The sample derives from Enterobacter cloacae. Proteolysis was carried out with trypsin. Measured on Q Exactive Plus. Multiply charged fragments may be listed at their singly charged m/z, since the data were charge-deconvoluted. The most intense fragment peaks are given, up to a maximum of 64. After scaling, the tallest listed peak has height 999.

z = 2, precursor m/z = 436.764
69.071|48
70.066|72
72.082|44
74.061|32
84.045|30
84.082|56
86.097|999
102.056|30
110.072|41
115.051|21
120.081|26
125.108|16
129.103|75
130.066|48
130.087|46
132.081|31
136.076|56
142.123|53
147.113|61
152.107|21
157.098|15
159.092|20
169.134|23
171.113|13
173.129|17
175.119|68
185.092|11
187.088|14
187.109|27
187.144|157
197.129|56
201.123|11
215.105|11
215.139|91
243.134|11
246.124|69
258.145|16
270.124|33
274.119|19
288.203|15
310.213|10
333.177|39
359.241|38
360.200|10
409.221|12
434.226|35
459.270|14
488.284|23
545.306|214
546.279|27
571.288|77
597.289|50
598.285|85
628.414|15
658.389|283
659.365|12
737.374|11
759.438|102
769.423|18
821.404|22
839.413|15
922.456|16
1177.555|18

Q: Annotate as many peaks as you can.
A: 74.06: imm T | 84.05: imm E-H2O | 86.10: imm L/I | 102.06: imm E | 171.11: internal LG | 175.12: y1 | 187.14: a2 | 197.13: b2-H2O | 215.14: b2 | 288.20: y2 | 310.21: b3-H2O | 359.24: y3 | 488.28: y4 | 545.31: y5 | 658.39: y6 | 759.44: y7

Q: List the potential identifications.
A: LTLGEALR
Match probability: 99%

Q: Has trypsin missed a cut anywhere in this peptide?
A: Missed cleavages: none.

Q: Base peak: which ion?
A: For m/z 86.097, the assignment is imm L/I: the immonium ion of leucine or isoleucine.

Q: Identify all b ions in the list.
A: b2.

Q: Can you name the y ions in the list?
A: y1, y2, y3, y4, y5, y6 and y7.